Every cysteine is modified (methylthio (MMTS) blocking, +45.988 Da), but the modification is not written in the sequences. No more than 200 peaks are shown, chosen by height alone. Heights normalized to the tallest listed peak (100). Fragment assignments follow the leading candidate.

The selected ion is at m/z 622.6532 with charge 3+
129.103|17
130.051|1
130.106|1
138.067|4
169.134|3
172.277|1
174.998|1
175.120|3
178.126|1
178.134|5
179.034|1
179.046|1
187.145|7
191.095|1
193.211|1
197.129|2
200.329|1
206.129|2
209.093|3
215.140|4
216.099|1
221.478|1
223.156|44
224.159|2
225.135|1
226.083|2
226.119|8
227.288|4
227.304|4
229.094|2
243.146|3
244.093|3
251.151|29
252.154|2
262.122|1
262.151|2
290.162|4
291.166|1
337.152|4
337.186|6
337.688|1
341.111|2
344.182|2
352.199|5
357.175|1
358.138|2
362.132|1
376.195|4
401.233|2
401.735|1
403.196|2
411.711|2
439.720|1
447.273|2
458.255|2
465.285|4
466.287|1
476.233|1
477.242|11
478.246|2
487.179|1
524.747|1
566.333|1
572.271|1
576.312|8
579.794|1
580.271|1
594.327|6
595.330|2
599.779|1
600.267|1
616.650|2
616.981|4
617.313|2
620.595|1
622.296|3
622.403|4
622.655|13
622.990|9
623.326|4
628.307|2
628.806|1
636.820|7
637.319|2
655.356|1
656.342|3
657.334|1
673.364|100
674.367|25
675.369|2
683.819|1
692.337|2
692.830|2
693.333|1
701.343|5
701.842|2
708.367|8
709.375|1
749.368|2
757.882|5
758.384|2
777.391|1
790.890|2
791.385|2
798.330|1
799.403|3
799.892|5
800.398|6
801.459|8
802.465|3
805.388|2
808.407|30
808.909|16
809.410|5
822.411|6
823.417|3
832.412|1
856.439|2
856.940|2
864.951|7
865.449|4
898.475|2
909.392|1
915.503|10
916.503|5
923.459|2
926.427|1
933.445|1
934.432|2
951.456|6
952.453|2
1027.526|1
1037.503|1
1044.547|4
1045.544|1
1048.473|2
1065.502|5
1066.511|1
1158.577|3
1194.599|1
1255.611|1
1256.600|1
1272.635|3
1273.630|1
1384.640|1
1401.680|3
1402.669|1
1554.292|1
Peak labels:
- y1, 175.120
- y2, 262.151
- y3, 376.195
- y4, 477.242
- y5, 576.312
- y6, 673.364
- y6^2+, 337.186
- y7, 801.459
- y7^2+, 401.233
- y8, 915.503
- y8^2+, 458.255
- y9, 1044.547
- y10^2+, 579.794
- y11, 1272.635
- y11^2+, 636.820
- y12, 1401.680
- y12^2+, 701.343
- y13^2+, 757.882
- y14^2+, 808.407
- y15^2+, 864.951
- b2, 251.151
- b3, 352.199
- b4, 465.285
- b5, 594.327
- b6, 708.367
- b7, 822.411
- b7^2+, 411.711
- b8, 951.456
- b8^2+, 476.233
- b9, 1065.502
- y6-H2O, 655.356
- y6-NH3, 656.342
- y8-NH3, 898.475
- y9-NH3, 1027.526
- y11-NH3, 1255.611
- y11-NH3^2+, 628.307
- y12-NH3, 1384.640
- y12-H2O^2+, 692.337
- y12-NH3^2+, 692.830
- y13-NH3^2+, 749.368
- y14-H2O^2+, 799.403
- y14-NH3^2+, 799.892
- y15-NH3^2+, 856.439
- b4-H2O, 447.273
- b7-NH3, 805.388
- b7-NH3^2+, 403.196
- b8-H2O, 933.445
- b8-NH3, 934.432
- b9-NH3, 1048.473
- a2, 223.156
- a5, 566.333
- a8, 923.459
- a9, 1037.503
- precursor-H2O^3+, 616.650
- precursor-NH3^3+, 616.981
- precursor^3+, 622.655
- internal PV-CO, 169.134
- internal IT-CO, 187.145
- internal PV, 197.129
- internal IT, 215.140
- internal TN, 216.099
- internal EN-H2O, 226.083
- internal NN, 229.094
- internal NK, 243.146
- internal EN, 244.093
- internal TLE, 344.182
- internal LEN, 357.175
- internal ENN, 358.138
- internal ENNE, 487.179
- a2 M+1, 224.159
- b2 M+1, 252.154
- y6^2+ M+1, 337.688
- y7^2+ M+1, 401.735
- b4 M+1, 466.287
- y4 M+1, 478.246
- b5 M+1, 595.330
- precursor-NH3^3+ M+1, 617.313
- precursor^3+ M+1, 622.990
- precursor^3+ M+2, 623.326
- y11-NH3^2+ M+1, 628.806
- y11^2+ M+1, 637.319
- y6 M+1, 674.367
- y6 M+2, 675.369
- y12-NH3^2+ M+1, 693.333
- y12^2+ M+1, 701.842
- b6 M+1, 709.375
- y13^2+ M+1, 758.384
- y14-NH3^2+ M+1, 800.398
- y7 M+1, 802.465
- y14^2+ M+1, 808.909
- y14^2+ M+2, 809.410
- b7 M+1, 823.417
- y15-NH3^2+ M+1, 856.940
- y15^2+ M+1, 865.449
- y8 M+1, 916.503
- b8 M+1, 952.453
- y9 M+1, 1045.544
- b9 M+1, 1066.511
- y11 M+1, 1273.630
What it could be:
1. HITLENNENKPVTNSR 99%
Modified residues: none
Calculated monoisotopic mass: 1864.9391 Da
Matched intensity: 84%
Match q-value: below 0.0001
Observed mass: 1864.938 Da

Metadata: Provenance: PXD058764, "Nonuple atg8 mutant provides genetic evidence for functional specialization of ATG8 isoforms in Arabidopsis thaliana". Species of origin: Arabidopsis thaliana. Conditions of this sample: strain: Col-0; material: seedlings, 7-day-old; extract: streptavidin pull-down of biotinylated proteins, on-bead trypsin digest. Proteolytic enzyme: trypsin. Note that the data were acquired on Orbitrap Exploris 480 with HCD fragmentation.